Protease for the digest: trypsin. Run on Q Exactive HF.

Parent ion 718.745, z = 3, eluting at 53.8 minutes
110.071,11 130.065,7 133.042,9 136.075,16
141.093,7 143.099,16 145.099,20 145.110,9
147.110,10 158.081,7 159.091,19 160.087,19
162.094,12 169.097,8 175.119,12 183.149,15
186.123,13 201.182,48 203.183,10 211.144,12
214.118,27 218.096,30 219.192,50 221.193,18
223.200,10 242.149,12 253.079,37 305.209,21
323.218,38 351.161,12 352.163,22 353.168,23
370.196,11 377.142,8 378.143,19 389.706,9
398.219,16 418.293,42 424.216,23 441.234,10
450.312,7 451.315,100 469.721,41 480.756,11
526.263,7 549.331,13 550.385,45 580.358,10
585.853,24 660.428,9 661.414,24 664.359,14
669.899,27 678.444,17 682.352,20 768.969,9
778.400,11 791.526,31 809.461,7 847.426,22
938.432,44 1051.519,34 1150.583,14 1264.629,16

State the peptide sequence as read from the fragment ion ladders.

The precursor's neutral mass is 2153.213 Da, given m/z 718.745 and charge 3+.

y ladder, read from the C-terminal end, beginning with water plus a proton (19.018):
y1 451.315: +432.297 = K(+304.21)
y2 550.385: +99.070 = V
y3 678.444: +128.059 = Q
y4 791.526: +113.082 = L/I
Going from the last y ion to the whole peptide (MH+): 1362.69 = a gap, left open

With a proton (1.007) as the starting point, the b ladder from the N-terminus reads:
b1 418.293: +417.286 = L/I with the terminal +304.21
b2 549.331: +131.038 = M
b3 664.359: +115.028 = D
b4 778.400: +114.041 = N
b5 938.432: +160.032 = C(+57.02)
b6 1051.519: +113.087 = L/I
b7 1150.583: +99.064 = V
b8 1264.629: +114.046 = N

Between the cleavages of b 1264.629 and y 791.526, by the precursor mass: 99.07 = V

With a calculated mass of 2153.216 Da, [iTRAQ8plex]-IMDNC[Carbamidomethyl]LVNVLQVK[iTRAQ8plex] is the matched peptide. Note that the steps do not separate L from I.

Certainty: very high
What each peak is:
* 451.315 = y1 +K[iTRAQ8plex]
* 550.385 = y2 +V
* 678.444 = y3 +Q
* 791.526 = y4 +L
* 418.293 = b1 +[iTRAQ8plex]-I
* 549.331 = b2 +M
* 664.359 = b3 +D
* 778.400 = b4 +N
* 938.432 = b5 +C[Carbamidomethyl]
* 1051.519 = b6 +L
* 1150.583 = b7 +V
* 1264.629 = b8 +N
* 660.428 = y3-H2O
* 661.414 = y3-NH3
* 133.042 = imm. C(cam)
* 305.209 = intact tag